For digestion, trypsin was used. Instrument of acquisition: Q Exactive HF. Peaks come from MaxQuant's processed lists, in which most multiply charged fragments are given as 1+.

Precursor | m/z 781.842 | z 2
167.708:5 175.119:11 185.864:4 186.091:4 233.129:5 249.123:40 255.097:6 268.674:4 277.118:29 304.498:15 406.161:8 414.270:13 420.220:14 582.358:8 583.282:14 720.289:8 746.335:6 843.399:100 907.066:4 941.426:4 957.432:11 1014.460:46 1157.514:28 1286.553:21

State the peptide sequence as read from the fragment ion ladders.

Precursor: m/z 781.842; charge: 2+; neutral mass: 1561.669 Da.

y series, C-terminal residue first, counted from water plus a proton (19.018):
y1 175.119: +156.101 = R
y(n) 420.220: +245.101 = a gap that may be M + N (this step gives no order)
y(n) 583.282: +163.062 = Y
y(n) 746.335: +163.053 = Y
y(n) 843.399: +97.064 = P
y(n) 957.432: +114.033 = N
y(n) 1014.460: +57.028 = G
y(n) 1157.514: +143.054 = E(+14.02)
y(n) 1286.553: +129.039 = E
End of the y ladder to MH+: 276.12 = a gap that may be E + F (this step gives no order)

Series: b; read from: N-terminus; start: a proton (1.007):
b2 277.118: +276.111 = a gap that may be E + F (this step gives no order)
b3 406.161: +129.043 = E
b(n) 720.289: +314.128 = a gap that may be Q + W (this step gives no order)

So far the sequence reads <276.111>EE[Methyl]GNPYY<245.101>R, with masses in place of the unread parts.

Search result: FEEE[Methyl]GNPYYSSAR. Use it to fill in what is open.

- FE: calculated 276.111, observed 276.111
- SSA: calculated 245.101, observed 245.101
Calculated mass 1561.669 Da; observed 1561.669 Da.

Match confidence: 0.90
Peak identities:
y(1)	175.119
a(2)	249.123
b(2)	277.118
b(3)	406.161
y(4)	420.220
y(5)	583.282
b(6)	720.289
y(6)	746.335
y(7)	843.399
y(8)	957.432
y(9)	1014.460
y(10)	1157.514
y(11)	1286.553